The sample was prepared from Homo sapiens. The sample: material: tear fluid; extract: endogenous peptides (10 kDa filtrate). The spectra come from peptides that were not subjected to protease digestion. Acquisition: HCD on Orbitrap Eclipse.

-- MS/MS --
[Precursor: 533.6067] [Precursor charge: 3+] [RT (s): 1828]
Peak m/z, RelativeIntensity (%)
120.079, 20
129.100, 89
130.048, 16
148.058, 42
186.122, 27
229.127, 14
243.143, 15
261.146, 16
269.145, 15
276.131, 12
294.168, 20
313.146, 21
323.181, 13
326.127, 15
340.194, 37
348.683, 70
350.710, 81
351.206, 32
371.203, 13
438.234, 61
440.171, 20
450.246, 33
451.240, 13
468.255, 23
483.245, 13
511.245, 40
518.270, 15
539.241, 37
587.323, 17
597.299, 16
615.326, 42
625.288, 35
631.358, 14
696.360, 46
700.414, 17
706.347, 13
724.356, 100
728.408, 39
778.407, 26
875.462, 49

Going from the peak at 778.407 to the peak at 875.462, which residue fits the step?
The distance between the peaks is 97.055, which fits the residue mass of proline (P), 97.053.

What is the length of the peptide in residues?
Residue count: 16.

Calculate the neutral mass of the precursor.
Multiplying (m/z − 1.00728) by 3 gives a neutral mass of 1597.798 Da.

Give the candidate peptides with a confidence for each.
GKGMHGGVPGGKQFIE
How sure: 0.99

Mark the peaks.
{"120.079": "imm. F", "130.048": "y1-H2O", "148.058": "y1", "186.122": "b2", "243.143": "b3", "261.146": "y2", "313.146": "b7²⁺", "326.127": "internal-GMH", "371.203": "internal-GGKQ", "438.234": "y8²⁺", "468.255": "internal-PGGKQ", "483.245": "a5", "511.245": "b5", "518.270": "y4-H2O", "615.326": "internal-PGGKQF", "625.288": "b7", "696.360": "a8", "706.347": "b8-H2O", "724.356": "b8", "778.407": "y7", "875.462": "y8"}